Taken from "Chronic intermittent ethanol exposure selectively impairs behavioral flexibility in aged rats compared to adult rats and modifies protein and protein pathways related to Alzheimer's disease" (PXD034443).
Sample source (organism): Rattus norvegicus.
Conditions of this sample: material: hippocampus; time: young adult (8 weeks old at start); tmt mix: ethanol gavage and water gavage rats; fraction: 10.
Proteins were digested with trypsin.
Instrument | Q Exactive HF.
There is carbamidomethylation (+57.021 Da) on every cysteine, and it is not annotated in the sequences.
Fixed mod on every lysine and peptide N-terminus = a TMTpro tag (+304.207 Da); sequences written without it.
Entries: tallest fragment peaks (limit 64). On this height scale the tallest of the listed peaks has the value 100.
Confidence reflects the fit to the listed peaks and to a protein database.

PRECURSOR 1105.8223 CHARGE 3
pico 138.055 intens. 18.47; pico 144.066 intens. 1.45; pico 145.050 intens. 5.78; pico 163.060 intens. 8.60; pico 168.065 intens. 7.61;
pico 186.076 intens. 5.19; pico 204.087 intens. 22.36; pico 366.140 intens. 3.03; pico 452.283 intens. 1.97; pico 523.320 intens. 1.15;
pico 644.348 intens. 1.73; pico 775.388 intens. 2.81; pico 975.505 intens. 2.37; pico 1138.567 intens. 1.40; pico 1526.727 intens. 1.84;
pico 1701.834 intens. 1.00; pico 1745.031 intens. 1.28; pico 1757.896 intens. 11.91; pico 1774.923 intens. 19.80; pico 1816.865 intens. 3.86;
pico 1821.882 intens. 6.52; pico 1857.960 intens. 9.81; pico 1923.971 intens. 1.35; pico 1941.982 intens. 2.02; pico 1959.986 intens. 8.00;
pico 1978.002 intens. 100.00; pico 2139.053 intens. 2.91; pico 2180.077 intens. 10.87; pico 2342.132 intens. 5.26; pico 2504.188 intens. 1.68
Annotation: {"y5+": 644.348, "y6+ +M": 775.388, "y8+ +SI": 975.505, "y9+ +Y": 1138.567, "b1+ +F": 452.283, "b2+ +A": 523.320, "ox HexNAc fragment": 138.055, "ox HexNAc fragment": 144.066, "ox HexNAc-2H2O": 168.065, "ox HexNAc-H2O": 186.076, "ox HexNAc": 204.087, "ox HexHexNAc": 366.140, "Y0+": 1774.923, "Y1+": 1978.002}
Top candidate: FAN[Glycan:HexNAc2Hex7]YSIMNLQNR
Certainty: strong
Modified residues: an N-glycan of composition HexNAc2Hex7 on N3; Precursor mass error: +0.3 ppm; Intensity explained: 70%; Bond coverage: 6 of 11; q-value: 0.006; Protein match: Glutamate receptor ionotropic, NMDA 1 (Grin1, P35439); Stretches of unproven order: S5-I6, N8-R12